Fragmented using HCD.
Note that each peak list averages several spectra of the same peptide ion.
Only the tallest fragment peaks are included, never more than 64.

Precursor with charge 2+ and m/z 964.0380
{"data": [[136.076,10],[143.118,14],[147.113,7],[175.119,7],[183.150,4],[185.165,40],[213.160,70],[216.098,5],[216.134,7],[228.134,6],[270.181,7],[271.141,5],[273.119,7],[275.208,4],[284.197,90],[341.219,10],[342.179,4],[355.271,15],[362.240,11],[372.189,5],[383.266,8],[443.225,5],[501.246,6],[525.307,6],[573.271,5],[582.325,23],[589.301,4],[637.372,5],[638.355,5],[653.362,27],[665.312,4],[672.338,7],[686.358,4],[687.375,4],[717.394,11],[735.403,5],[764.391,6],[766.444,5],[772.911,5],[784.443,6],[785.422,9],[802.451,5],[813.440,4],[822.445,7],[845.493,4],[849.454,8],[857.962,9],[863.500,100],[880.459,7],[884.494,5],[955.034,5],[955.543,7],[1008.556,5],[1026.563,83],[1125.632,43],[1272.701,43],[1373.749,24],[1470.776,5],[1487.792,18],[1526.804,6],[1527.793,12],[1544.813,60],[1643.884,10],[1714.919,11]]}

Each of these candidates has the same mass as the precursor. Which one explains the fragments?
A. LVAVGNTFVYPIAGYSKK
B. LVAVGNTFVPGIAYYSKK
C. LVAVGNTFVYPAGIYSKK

A = LVAVGNTFVYPIAGYSKK. In terms of matched b and y ions, the counts are 24 for A, 20 for B and 22 for C.

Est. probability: 0.99
Fragment matches: y1+ 147.11, y2+ 275.21, y3+ 362.24, y4+ 525.31, y5+ 582.33, y6+ 653.36, y7+ 766.44, y8+ 863.50, y9+ 1026.56, y10+ 1125.63, y11+ 1272.70, y12+ 1373.75, y12++ 687.38, y13+ 1487.79, y14+ 1544.81, y14++ 772.91, y15+ 1643.88, y15++ 822.45, y16+ 1714.92, y16++ 857.96, b2+ 213.16, b3+ 284.20, b4+ 383.27, b8+ 802.45, y8-H2O+ 845.49, y9-H2O+ 1008.56, y13-NH3+ 1470.78, y14-H2O+ 1526.80, y14-NH3+ 1527.79, y14-NH3++ 764.39, y15-H2O++ 813.44, y16-NH3++ 849.45, b7-H2O+ 637.37, b7-NH3+ 638.36, b8-H2O+ 784.44, b8-NH3+ 785.42, b9-NH3+ 884.49, a2+ 185.17, a4+ 355.27, parent-H2O++ 955.03, internal NT 216.10, internal SK 216.13, internal AVG 228.13, internal VAV 270.18, internal VGN 271.14, internal GNT 273.12, internal AVGN 342.18, internal VGNT 372.19, internal PIAGYS 589.30, imm Y 136.08, parent-H2O++ M+1 955.54